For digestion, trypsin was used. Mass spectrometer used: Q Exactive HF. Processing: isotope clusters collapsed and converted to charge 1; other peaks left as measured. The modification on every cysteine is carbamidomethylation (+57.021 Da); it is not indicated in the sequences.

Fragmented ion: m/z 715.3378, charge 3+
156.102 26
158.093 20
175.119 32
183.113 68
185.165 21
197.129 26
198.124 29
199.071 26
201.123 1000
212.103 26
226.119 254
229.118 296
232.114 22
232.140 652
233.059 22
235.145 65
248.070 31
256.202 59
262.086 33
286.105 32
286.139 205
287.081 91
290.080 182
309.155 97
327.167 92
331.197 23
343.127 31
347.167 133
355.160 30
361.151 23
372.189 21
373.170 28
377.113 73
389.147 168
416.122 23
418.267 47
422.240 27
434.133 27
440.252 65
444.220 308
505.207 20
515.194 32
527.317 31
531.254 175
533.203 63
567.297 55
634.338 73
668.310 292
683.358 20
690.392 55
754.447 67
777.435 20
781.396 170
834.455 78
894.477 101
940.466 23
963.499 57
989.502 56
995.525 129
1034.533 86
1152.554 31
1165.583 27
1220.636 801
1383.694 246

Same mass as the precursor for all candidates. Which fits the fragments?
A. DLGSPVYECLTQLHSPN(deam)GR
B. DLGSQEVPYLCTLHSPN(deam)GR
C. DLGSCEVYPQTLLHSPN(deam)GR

C. Matched b and y fragment ions: 10 for A, 10 for B and 15 for C.

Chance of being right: 99%
Marked peaks:
201.123 → a2
1220.636 → y11
232.140 → y2
444.220 → y4
229.118 → b2
668.310 → y6
226.119 → int PQ
1383.694 → y12
286.139 → b3
290.080 → int CE
531.254 → y5
781.396 → y7
389.147 → int CEV
347.167 → y3
995.525 → y9
894.477 → y8
309.155 → int PQT-H2O
327.167 → int PQT
377.113 → int SCE
440.252 → int PQTL
533.203 → b5
690.392 → int PQTLLH
262.086 → int CE-CO
175.119 → y1
515.194 → b5-H2O
248.070 → int SC
355.160 → b4-H2O
198.124 → int PQ-CO
373.170 → b4
434.133 → int GSCE
505.207 → a5
158.093 → y1-NH3